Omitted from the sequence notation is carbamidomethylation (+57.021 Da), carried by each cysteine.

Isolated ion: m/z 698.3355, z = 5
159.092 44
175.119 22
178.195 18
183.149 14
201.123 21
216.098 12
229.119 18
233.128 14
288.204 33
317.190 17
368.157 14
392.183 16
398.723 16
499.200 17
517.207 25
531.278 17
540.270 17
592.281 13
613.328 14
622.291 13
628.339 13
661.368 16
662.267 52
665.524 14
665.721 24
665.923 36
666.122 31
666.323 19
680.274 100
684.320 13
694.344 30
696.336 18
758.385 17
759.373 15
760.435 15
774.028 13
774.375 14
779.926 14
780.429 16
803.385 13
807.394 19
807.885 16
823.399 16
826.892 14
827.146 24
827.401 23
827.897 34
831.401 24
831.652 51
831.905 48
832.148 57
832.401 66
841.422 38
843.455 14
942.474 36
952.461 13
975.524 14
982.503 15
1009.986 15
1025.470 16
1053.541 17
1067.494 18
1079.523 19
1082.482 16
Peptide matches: {"YPIE[+14.0157]HGIITNW[+15.9949]DDMEKIWHHTFYNELR": "30%"}
Fragment annotation:
159.092 44 imm W
175.119 22 y1
178.195 18 unassigned
183.149 14 unassigned
201.123 21 unassigned
216.098 12 unassigned
229.119 18 unassigned
233.128 14 a2
288.204 33 y2
317.190 17 unassigned
368.157 14 unassigned
392.183 16 unassigned
398.723 16 unassigned
499.200 17 unassigned
517.207 25 unassigned
531.278 17 unassigned
540.270 17 y8 2+
592.281 13 unassigned
613.328 14 unassigned
622.291 13 unassigned
628.339 13 unassigned
661.368 16 int(PIE[+14.0157]HGI)
662.267 52 unassigned
665.524 14 unassigned
665.721 24 y26 5+
665.923 36 y26 5+ 13C
666.122 31 y26 5+ 13C2
666.323 19 y26 5+ 13C3
680.274 100 unassigned
684.320 13 unassigned
694.344 30 y5
696.336 18 unassigned
758.385 17 y11 2+
759.373 15 unassigned
760.435 15 unassigned
774.028 13 unassigned
774.375 14 unassigned
779.926 14 unassigned
780.429 16 unassigned
803.385 13 unassigned
807.394 19 unassigned
807.885 16 unassigned
823.399 16 y6-H2O
826.892 14 unassigned
827.146 24 unassigned
827.401 23 unassigned
827.897 34 unassigned
831.401 24 unassigned
831.652 51 unassigned
831.905 48 unassigned
832.148 57 unassigned
832.401 66 unassigned
841.422 38 y6
843.455 14 unassigned
942.474 36 y7
952.461 13 y14 2+
975.524 14 unassigned
982.503 15 unassigned
1009.986 15 y15 2+
1025.470 16 unassigned
1053.541 17 unassigned
1067.494 18 y16 2+
1079.523 19 y8
1082.482 16 unassigned

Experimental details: Source species: Homo sapiens. The sample: strain: HEK-293T; material: cells; genotype: Flag empty vector; treatment: anti-Flag immunoprecipitation; time: 48 h after transfection; extract: Flag M2-agarose pull-down, SDS-PAGE. Digestion of the proteins employed trypsin. MS instrument: Orbitrap Fusion Lumos | fragmentation: HCD.